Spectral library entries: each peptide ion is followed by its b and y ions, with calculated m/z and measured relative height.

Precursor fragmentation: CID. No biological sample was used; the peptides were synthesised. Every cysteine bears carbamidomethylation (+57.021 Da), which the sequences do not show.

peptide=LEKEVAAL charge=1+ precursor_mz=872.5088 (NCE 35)
(243.134, 1) "b2"
(371.229, 30) "b3"
(500.271, 139) "b4"
(502.287, 6) "y5"
(599.340, 260) "b5"
(630.382, 119) "y6"
(670.377, 546) "b6"
(741.414, 1000) "b7"
(759.425, 59) "y7"

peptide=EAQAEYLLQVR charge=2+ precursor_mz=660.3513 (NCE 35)
(201.087, 21) "b2"
(274.187, 386) "y2"
(329.146, 109) "b3"
(396.242, 2) "y6^2"
(400.183, 83) "b4"
(402.246, 1000) "y3"
(496.282, 2) "y8^2"
(515.330, 907) "y4"
(529.225, 223) "b5"
(560.311, 285) "y9^2"
(595.830, 22) "y10^2"
(628.414, 561) "y5"
(692.289, 179) "b6"
(791.477, 990) "y6"
(805.373, 400) "b7"
(918.457, 483) "b8"
(920.520, 417) "y7"
(991.557, 447) "y8"
(1046.515, 286) "b9"
(1119.616, 36) "y9"
(1145.584, 302) "b10"

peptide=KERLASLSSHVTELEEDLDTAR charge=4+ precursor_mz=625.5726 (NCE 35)
(175.119, 8) "y1"
(200.127, 8) "b5^3"
(229.138, 22) "b6^3"
(246.156, 60) "y2"
(258.145, 26) "b2"
(264.169, 12) "b4^2"
(288.161, 104) "y5^2"
(295.843, 11) "b8^3"
(343.203, 30) "b6^2"
(345.674, 30) "y6^2"
(347.204, 268) "y3"
(370.540, 47) "b10^3"
(399.745, 41) "b7^2"
(403.563, 30) "b11^3"
(410.196, 74) "y7^2"
(414.246, 27) "b3"
(437.246, 111) "b12^3"
(443.261, 33) "b8^2"
(462.231, 917) "y4"
(474.717, 89) "y8^2"
(480.260, 289) "b13^3"
(517.954, 604) "b14^3"
(527.330, 73) "b4"
(531.259, 125) "y9^2"
(555.307, 266) "b10^2"
(560.969, 510) "b15^3"
(567.936, 121) "y15^3"
(575.315, 380) "y5"
(595.780, 135) "y10^2"
(598.367, 295) "b5"
(603.983, 1000) "b16^3"
(604.841, 597) "b11^2"
(634.641, 38) "y17^3"
(642.325, 960) "b17^3"
(646.304, 116) "y11^2"
(655.365, 131) "b12^2"
(658.320, 50) "y18^3"
(680.020, 497) "b18^3"
(685.399, 117) "b6"
(690.342, 570) "y6"
(695.838, 68) "y12^2"
(696.015, 44) "y19^3"
(718.362, 439) "b19^3"
(719.886, 577) "b13^2"
(752.045, 209) "b20^3"
(764.368, 85) "y13^2"
(776.428, 789) "b14^2"
(798.483, 63) "b7"
(807.884, 97) "y14^2"
(819.384, 432) "y7"
(840.949, 921) "b15^2"
(851.400, 120) "y15^2"
(885.515, 21) "b8"
(905.471, 229) "b16^2"
(948.427, 143) "y8"
(951.458, 36) "y17^2"
(962.984, 983) "b17^2"
(972.547, 5) "b9"
(986.977, 17) "y18^2"
(1019.526, 15) "b18^2"
(1043.519, 82) "y19^2"
(1061.511, 40) "y9"
(1109.606, 3) "b10"
(1121.569, 22) "y20^2"
(1127.563, 7) "b20^2"
(1190.554, 12) "y10"
(1291.601, 16) "y11"
(1309.722, 1) "b12"
(1390.670, 4) "y12"

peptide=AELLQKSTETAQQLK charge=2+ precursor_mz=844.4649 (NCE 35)
(260.197, 29) "y2"
(314.171, 163) "b3"
(388.255, 44) "y3"
(409.224, 1) "y7^2"
(427.255, 92) "b4"
(503.264, 2) "y9^2"
(516.314, 65) "y4"
(555.314, 133) "b5"
(567.312, 48) "y10^2"
(586.812, 6) "b11^2"
(587.351, 92) "y5"
(631.341, 90) "y11^2"
(650.841, 26) "b12^2"
(683.409, 64) "b6"
(687.883, 93) "y12^2"
(688.399, 330) "y6"
(714.870, 94) "b13^2"
(744.425, 641) "y13^2"
(770.441, 128) "b7"
(771.412, 142) "b14^2"
(808.946, 30) "y14^2"
(817.441, 149) "y7"
(871.488, 36) "b8"
(918.489, 278) "y8"
(1000.531, 151) "b9"
(1005.521, 1000) "y9"
(1101.579, 28) "b10"
(1133.616, 551) "y10"
(1172.616, 83) "b11"
(1261.675, 182) "y11"
(1300.674, 87) "b12"
(1374.759, 38) "y12"
(1428.733, 84) "b13"
(1487.843, 9) "y13"
(1541.817, 32) "b14"

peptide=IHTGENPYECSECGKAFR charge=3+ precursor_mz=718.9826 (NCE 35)
(251.150, 120) "b2"
(261.163, 1) "y4^2"
(269.635, 1) "b5^2"
(322.187, 10) "y2"
(352.198, 23) "b3"
(369.689, 12) "y6^2"
(375.182, 3) "b7^2"
(393.224, 23) "y3"
(409.219, 2) "b4"
(434.211, 12) "y7^2"
(456.714, 5) "b8^2"
(477.727, 9) "y8^2"
(521.235, 11) "b9^2"
(521.319, 11) "y4"
(538.262, 4) "b5"
(557.742, 39) "y9^2"
(578.341, 14) "y5"
(601.251, 4) "b10^2"
(622.263, 12) "y10^2"
(652.305, 16) "b6"
(703.795, 4) "y11^2"
(709.288, 72) "b12^2"
(738.372, 24) "y6"
(752.321, 55) "y12^2"
(789.303, 1) "b13^2"
(809.343, 87) "y13^2"
(817.814, 1) "b14^2"
(867.414, 12) "y7"
(873.864, 32) "y14^2"
(881.862, 8) "b15^2"
(902.375, 417) "y15^2"
(912.421, 5) "b8"
(917.380, 7) "b16^2"
(952.899, 1000) "y16^2"
(954.446, 79) "y8"
(990.914, 2) "b17^2"
(1021.428, 9) "y17^2"
(1041.464, 10) "b9"
(1114.477, 15) "y9"
(1201.494, 1) "b10"
(1243.519, 14) "y10"
(1288.526, 1) "b11"
(1406.583, 1) "y11"
(1417.569, 1) "b12"
(1617.678, 2) "y13"

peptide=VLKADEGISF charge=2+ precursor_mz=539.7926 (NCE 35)
(166.086, 126) "y1"
(213.160, 74) "b2"
(253.118, 656) "y2"
(264.163, 1) "b5^2"
(341.255, 32) "b3"
(357.195, 2) "b7^2"
(366.202, 12) "y3"
(412.292, 26) "b4"
(413.737, 24) "b8^2"
(423.224, 46) "y4"
(433.716, 2) "y8^2"
(457.253, 225) "b9^2"
(490.258, 9) "y9^2"
(527.319, 62) "b5"
(552.266, 30) "y5"
(656.361, 110) "b6"
(667.293, 15) "y6"
(713.383, 37) "b7"
(738.330, 84) "y7"
(826.467, 1000) "b8"
(866.425, 334) "y8"
(913.499, 251) "b9"
(979.509, 17) "y9"

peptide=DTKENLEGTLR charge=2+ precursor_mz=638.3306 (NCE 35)
(217.082, 3) "b2"
(288.161, 18) "y5^2"
(288.203, 18) "y2"
(345.177, 21) "b3"
(351.177, 3) "b6^2"
(389.251, 14) "y3"
(446.272, 162) "y4"
(466.246, 1) "y8^2"
(474.219, 68) "b4"
(530.293, 340) "y9^2"
(551.275, 7) "b10^2"
(575.315, 161) "y5"
(580.817, 1000) "y10^2"
(588.262, 25) "b5"
(688.399, 70) "y6"
(701.346, 30) "b6"
(802.442, 224) "y7"
(830.389, 26) "b7"
(887.411, 6) "b8"
(931.484, 296) "y8"
(988.458, 7) "b9"
(1059.579, 16) "y9"
(1101.542, 9) "b10"

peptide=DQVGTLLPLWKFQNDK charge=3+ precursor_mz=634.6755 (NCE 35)
(244.093, 194) "b2"
(262.140, 1) "y2"
(326.158, 11) "y5^2"
(343.161, 106) "b3"
(376.183, 3) "y3"
(390.206, 4) "y6^2"
(400.183, 15) "b4"
(483.246, 16) "y7^2"
(501.230, 10) "b5"
(504.241, 2) "y4"
(539.788, 87) "y8^2"
(588.314, 69) "y9^2"
(614.314, 58) "b6"
(644.856, 102) "y10^2"
(651.310, 8) "y5"
(701.398, 116) "y11^2"
(727.398, 16) "b7"
(751.922, 105) "y12^2"
(763.922, 4) "b13^2"
(779.405, 7) "y6"
(780.433, 1000) "y13^2"
(820.943, 211) "b14^2"
(824.451, 65) "b8"
(829.967, 803) "y14^2"
(878.457, 3) "b15^2"
(965.484, 3) "y7"
(1078.568, 1) "y8"
(1123.615, 2) "b10"
(1175.621, 4) "y9"

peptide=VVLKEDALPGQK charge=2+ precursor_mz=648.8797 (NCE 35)
(199.144, 76) "b2"
(275.171, 17) "y2"
(312.228, 40) "b3"
(332.193, 44) "y3"
(342.700, 10) "b6^2"
(364.701, 2) "y7^2"
(378.219, 10) "b7^2"
(429.222, 1000) "y8^2"
(429.246, 1000) "y4"
(440.323, 70) "b4"
(483.287, 108) "b9^2"
(493.269, 153) "y9^2"
(542.330, 126) "y5"
(549.811, 870) "y10^2"
(569.366, 74) "b5"
(575.827, 36) "b11^2"
(599.346, 80) "y11^2"
(613.367, 319) "y6"
(684.393, 164) "b6"
(728.394, 268) "y7"
(755.430, 67) "b7"
(857.436, 698) "y8"
(868.514, 493) "b8"
(965.567, 20) "b9"
(985.531, 197) "y9"
(1022.588, 12) "b10"
(1098.615, 192) "y10"
(1150.647, 102) "b11"

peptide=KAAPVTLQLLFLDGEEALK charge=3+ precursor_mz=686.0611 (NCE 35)
(200.139, 2) "b2"
(234.152, 7) "b5^2"
(260.197, 65) "y2"
(271.176, 66) "b3"
(295.163, 1) "y5^2"
(323.674, 6) "y6^2"
(331.234, 59) "y3"
(341.218, 18) "b7^2"
(368.229, 10) "b4"
(381.187, 14) "y7^2"
(405.248, 21) "b8^2"
(437.729, 37) "y8^2"
(460.277, 119) "y4"
(461.790, 136) "b9^2"
(467.298, 52) "b5"
(511.264, 181) "y9^2"
(518.332, 400) "b10^2"
(567.806, 44) "y10^2"
(568.345, 95) "b6"
(589.319, 111) "y5"
(591.866, 752) "b11^2"
(624.348, 85) "y11^2"
(646.341, 490) "y6"
(648.408, 811) "b12^2"
(688.377, 1) "y12^2"
(705.921, 338) "b13^2"
(734.432, 87) "b14^2"
(744.919, 68) "y13^2"
(761.368, 868) "y7"
(795.443, 20) "y14^2"
(798.953, 219) "b15^2"
(809.488, 112) "b8"
(874.452, 467) "y8"
(898.993, 413) "b17^2"
(922.572, 146) "b9"
(929.022, 63) "y17^2"
(955.535, 1000) "b18^2"
(964.541, 77) "y18^2"
(1021.520, 467) "y9"
(1035.656, 160) "b10"
(1134.604, 92) "y10"
(1182.724, 35) "b11"
(1247.688, 18) "y11"
(1410.836, 1) "b13"